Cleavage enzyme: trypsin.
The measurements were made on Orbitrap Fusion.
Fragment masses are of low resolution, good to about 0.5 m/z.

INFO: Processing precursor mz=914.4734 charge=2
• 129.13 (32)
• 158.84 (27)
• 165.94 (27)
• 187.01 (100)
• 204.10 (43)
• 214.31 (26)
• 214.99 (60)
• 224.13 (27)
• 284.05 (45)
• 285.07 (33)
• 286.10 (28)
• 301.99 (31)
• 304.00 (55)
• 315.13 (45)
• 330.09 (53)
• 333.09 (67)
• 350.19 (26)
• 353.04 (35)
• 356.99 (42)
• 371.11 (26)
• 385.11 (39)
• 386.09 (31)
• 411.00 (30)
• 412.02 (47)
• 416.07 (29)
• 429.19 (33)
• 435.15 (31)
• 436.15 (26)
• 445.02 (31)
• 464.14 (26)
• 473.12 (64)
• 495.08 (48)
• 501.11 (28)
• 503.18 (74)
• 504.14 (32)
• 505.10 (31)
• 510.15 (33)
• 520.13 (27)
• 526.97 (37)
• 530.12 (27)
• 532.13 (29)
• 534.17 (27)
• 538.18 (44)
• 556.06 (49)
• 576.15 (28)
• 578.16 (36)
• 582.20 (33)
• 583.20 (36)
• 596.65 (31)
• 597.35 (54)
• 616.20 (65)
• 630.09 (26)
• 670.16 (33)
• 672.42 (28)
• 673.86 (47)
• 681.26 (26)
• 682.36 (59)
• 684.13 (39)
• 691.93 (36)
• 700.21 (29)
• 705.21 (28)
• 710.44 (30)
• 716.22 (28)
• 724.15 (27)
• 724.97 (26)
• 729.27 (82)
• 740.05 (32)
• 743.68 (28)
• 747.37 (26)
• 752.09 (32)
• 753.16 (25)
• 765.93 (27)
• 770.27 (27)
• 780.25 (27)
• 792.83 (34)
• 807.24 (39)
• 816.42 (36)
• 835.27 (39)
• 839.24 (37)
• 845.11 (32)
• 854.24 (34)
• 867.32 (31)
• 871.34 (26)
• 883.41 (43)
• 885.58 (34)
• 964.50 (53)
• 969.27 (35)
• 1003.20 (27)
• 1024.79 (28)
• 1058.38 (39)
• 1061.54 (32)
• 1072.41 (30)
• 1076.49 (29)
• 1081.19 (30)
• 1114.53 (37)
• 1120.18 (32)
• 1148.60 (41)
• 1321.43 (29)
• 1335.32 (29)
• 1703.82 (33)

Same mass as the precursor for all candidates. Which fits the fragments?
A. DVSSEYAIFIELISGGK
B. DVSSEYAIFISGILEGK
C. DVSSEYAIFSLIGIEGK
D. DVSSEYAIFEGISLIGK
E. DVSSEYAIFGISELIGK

DVSSEYAIFSLIGIEGK, listed as C. How many b and y ions match? 8 for A, 10 for B, 12 for C, 9 for D and 8 for E.

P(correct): 99%
Fragment matches:
187.01  a2
204.10  y2
214.99  b2
284.05  b3-H2O
301.99  b3
333.09  y3
371.11  b4-H2O
501.11  b5-NH3
503.18  y5
504.14  y5 M+1
616.20  y6
681.26  b6
724.15  a7
729.27  y7
752.09  b7
807.24  y15²⁺
816.42  y8
1076.49  y10